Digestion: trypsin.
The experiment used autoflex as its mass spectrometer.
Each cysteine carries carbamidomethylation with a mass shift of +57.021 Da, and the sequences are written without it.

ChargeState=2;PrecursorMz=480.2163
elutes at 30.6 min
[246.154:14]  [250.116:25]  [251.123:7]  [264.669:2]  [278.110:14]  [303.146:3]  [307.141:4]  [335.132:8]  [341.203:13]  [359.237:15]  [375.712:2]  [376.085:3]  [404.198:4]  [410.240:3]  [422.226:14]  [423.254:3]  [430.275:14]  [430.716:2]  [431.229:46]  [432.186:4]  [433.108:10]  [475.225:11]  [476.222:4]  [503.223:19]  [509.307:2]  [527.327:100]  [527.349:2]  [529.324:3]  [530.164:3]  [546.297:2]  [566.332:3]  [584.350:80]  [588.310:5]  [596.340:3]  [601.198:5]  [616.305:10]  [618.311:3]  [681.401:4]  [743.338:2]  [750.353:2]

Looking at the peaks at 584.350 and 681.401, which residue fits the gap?
The separation is 97.051, consistent with proline (P) at residue mass 97.053.

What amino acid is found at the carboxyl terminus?
R (arginine).

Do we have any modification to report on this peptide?
Yes. On the peptide: cyclisation to pyroglutamate on the N-terminus and phosphorylation on S2.

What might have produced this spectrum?
[-17.0265]-QS[+79.9663]PGPALAR
Certainty: 99%

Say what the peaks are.
527.33: y5; 584.35: y6; 431.23: prec-H3PO4++; 503.22: b6-H3PO4; 359.24: y3; 430.28: y4; 246.15: y2; 278.11: b3-H3PO4; 341.20: y7++; 616.31: b7-H3PO4; 433.11: b4; 335.13: b4-H3PO4; 601.20: b6; 432.19: b5-H3PO4; 681.40: y7; 376.09: b3; 530.16: b5; 375.71: y8-H3PO4++

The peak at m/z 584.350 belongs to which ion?
For m/z 584.350, the assignment is y6: the last 6 residues (GPALAR), charge 1+.